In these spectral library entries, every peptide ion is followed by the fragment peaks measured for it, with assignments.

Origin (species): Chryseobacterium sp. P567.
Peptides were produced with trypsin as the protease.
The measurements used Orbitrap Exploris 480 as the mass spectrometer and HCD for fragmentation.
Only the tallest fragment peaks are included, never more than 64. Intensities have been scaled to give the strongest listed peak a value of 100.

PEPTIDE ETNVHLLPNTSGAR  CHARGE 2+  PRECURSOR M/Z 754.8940
110.071 41 immonium H
118.399 3
175.119 10 y1
185.092 2
186.123 6
195.076 6
202.077 16
213.086 9 b2-H2O
216.097 3 TN internal
223.155 8 HL-CO internal
230.170 3
231.097 5 b2
237.134 5 VH internal
251.150 15 HL internal
283.103 5
299.135 2
303.177 3 y3
309.119 11
327.129 21 b3-H2O
333.167 2
345.140 20 b3
346.223 11
350.218 4 VHL internal
351.176 3 NVH internal
364.233 5 HLL internal
390.212 3 y4
398.203 8
416.214 6 a4
426.198 3 b4-H2O
444.208 7 b4
491.257 2 y5
533.293 15 y10++
535.261 9
536.246 4
553.272 11 a5
563.256 13 b5-H2O
564.250 2
565.309 2
581.267 21 b5
588.273 3 y6-NH3
605.299 3 y6
642.316 3
666.357 6 a6
676.341 7 b6-H2O
677.335 2
685.327 9 y7-NH3
694.350 17 b6
702.352 100 y7
745.888 3 precursor-H2O++
746.391 4 precursor-H2O++ isotope
789.424 3 b7-H2O
797.426 2 y8-H2O
798.410 5 y8-NH3
807.434 7 b7
815.434 72 y8
928.518 73 y9
938.503 4
1047.563 3 y10-H2O
1048.554 4 y10-NH3
1065.577 57 y10
1075.566 4
1164.635 4
1278.684 3 y12
1351.697 3
Certainty: confident, 99%

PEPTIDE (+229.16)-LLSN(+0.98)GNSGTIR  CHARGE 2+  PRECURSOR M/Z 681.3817
110.071 11
112.087 2 immonium R-NH3
120.081 2
136.076 2
158.092 3 y1-NH3
175.119 18 y1
175.156 3
176.160 3
187.144 2
188.159 4
202.078 26
230.170 100 cleaved tag
248.181 2
271.177 5 y2-NH3
288.202 2 y2
313.244 8
315.259 12 a1
324.130 3
330.269 3
341.155 2
343.254 23 b1
376.276 21
386.260 5
428.343 2 a2
449.745 4
456.338 10 b2
513.335 3
523.318 5
533.304 2 y5
543.370 4 b3
584.373 4
594.354 3
635.386 4
649.395 2
651.376 13
653.394 15
658.397 20 b4
659.365 6
659.898 2
663.378 40
666.378 3
671.357 2
672.377 11 precursor-H2O++
704.368 38 y7
715.416 2 b5
772.388 2
801.472 2 a6
819.392 6 y8
829.461 6 b6
901.430 3
906.426 15 y9
916.494 3 b7
973.514 6 b8
1019.510 23 y10
1030.538 4
1046.566 3 a9
1056.548 5 b9-H2O
1074.563 9 b9
1132.596 9
1186.609 5
1187.620 6
1203.634 14
1204.632 29
1207.640 15
Certainty: confident, 99%